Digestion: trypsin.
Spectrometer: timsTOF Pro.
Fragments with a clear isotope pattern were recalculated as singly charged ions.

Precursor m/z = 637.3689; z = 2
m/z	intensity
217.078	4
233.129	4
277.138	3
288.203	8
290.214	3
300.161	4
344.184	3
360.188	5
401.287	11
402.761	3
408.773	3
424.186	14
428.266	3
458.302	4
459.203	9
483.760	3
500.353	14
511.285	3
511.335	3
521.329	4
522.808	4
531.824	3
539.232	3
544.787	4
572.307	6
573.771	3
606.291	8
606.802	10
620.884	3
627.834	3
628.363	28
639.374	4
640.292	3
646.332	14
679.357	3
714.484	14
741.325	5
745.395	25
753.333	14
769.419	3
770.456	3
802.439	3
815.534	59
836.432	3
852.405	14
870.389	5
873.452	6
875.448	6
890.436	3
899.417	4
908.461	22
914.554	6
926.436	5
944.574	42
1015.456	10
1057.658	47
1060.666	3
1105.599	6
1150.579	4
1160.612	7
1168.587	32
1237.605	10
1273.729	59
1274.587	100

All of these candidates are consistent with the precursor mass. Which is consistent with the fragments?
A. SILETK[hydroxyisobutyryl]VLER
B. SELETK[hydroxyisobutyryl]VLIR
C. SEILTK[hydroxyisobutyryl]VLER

Choose B, SELETK[hydroxyisobutyryl]VLIR. The matched b and y ions number 0 for A, 10 for B and 3 for C.

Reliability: very likely
Peak annotations: 1273.729 p, 815.534 y6, 1057.658 y8, 944.574 y7, 628.363 p-H2O++, 500.353 y4, 714.484 y5, 401.287 y3, 459.203 b4, 288.203 y2, 873.452 b7, 217.078 b2